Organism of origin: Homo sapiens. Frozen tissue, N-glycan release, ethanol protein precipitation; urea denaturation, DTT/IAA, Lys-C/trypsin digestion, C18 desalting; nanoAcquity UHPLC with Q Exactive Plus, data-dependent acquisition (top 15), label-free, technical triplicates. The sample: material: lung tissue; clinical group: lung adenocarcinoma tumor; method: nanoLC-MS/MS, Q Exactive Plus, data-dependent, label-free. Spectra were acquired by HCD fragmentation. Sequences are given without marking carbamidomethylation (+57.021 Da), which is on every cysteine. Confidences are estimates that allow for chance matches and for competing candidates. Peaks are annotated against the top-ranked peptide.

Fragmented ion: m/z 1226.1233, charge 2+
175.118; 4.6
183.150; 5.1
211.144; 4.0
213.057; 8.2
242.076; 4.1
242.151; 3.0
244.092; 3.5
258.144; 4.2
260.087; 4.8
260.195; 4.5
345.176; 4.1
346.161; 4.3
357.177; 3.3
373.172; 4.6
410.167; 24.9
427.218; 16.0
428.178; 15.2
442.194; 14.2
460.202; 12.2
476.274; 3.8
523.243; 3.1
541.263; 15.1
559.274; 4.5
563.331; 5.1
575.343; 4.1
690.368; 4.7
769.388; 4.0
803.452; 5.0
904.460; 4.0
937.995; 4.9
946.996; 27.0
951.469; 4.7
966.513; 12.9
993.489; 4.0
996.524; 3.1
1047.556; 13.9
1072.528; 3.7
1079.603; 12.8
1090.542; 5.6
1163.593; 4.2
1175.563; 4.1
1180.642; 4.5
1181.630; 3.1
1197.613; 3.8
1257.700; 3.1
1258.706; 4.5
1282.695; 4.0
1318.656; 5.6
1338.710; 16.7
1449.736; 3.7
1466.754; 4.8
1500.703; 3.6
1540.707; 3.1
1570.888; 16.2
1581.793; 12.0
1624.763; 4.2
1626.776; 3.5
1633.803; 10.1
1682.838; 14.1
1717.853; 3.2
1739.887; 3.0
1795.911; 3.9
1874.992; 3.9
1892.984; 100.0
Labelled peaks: 260.20 y2 | 476.27 y4 | 575.34 y5 | 690.37 y6 | 803.45 y7 | 966.51 y8 | 1079.60 y9 | 1180.64 y10 | 1338.71 y12 | 1466.75 y13 | 1581.79 y14 | 1682.84 y15 | 1795.91 y16 | 1892.98 y17 | 947.00 y17(2+) | 996.52 y18(2+) | 260.09 b3 | 373.17 b4 | 460.20 b5 | 559.27 b6 | 1449.74 y13-17 | 1874.99 y17-18 | 938.00 y17-18(2+) | 242.08 b3-18 | 442.19 b5-18 | 541.26 b6-18 | 345.18 a4 | 183.15 internal-PL-28 | 211.14 internal-PL | 244.09 internal-DQ | 258.14 internal-SGL | 427.22 internal-PLTD
First choice: DSGLSVPLTDQGTTLYLN[+0.9840]VTDLK (prob. 0.99)
Mods: deamidation on N18
Elemental formula: C107H175N25O40
Precursor mass error: -4.4 ppm
Share of listed intensity explained: 64%
Measured neutral mass: 2450.232 Da